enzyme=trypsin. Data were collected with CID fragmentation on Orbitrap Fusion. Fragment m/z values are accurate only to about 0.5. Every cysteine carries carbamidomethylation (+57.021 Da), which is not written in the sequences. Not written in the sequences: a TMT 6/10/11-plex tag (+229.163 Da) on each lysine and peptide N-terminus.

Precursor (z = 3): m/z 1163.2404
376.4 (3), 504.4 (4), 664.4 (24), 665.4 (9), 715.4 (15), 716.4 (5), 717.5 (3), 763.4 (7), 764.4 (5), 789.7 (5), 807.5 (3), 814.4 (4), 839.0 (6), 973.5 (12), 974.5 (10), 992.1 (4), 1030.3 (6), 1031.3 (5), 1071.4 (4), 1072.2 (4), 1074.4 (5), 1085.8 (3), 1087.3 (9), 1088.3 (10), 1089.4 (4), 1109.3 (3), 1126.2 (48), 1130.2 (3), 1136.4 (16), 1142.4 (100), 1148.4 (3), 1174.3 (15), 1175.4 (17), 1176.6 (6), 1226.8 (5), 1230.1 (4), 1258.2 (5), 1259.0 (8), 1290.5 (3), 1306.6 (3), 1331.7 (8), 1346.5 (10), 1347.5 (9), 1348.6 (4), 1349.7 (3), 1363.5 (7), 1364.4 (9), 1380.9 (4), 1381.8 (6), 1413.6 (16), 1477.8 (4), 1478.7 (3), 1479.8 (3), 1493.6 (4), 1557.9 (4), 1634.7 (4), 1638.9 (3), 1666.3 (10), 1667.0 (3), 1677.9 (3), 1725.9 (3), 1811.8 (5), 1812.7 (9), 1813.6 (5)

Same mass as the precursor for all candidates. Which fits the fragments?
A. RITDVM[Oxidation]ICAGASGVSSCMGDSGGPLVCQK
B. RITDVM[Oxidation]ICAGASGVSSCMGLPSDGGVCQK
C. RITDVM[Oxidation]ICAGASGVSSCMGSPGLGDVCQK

A, that is, RITDVM[Oxidation]ICAGASGVSSCMGDSGGPLVCQK.

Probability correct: 0.99
Peak identities: 504.4 -> y_2, 664.4 -> y_3, 665.4 -> y_3 isotope, 715.4 -> b_4, 716.4 -> b_4 isotope, 763.4 -> y_4, 764.4 -> y_4 isotope, 814.4 -> b_5, 839.0 -> b_14++, 973.5 -> y_6, 1030.3 -> y_7, 1071.4 -> b_18++, 1074.4 -> b_7, 1087.3 -> y_8, 1148.4 -> b_20-H2O++, 1174.3 -> y_9, 1258.2 -> b_23++, 1306.6 -> b_24++, 1346.5 -> y_11, 1347.5 -> y_11 isotope, 1477.8 -> y_12, 1478.7 -> y_12 isotope, 1811.8 -> y_15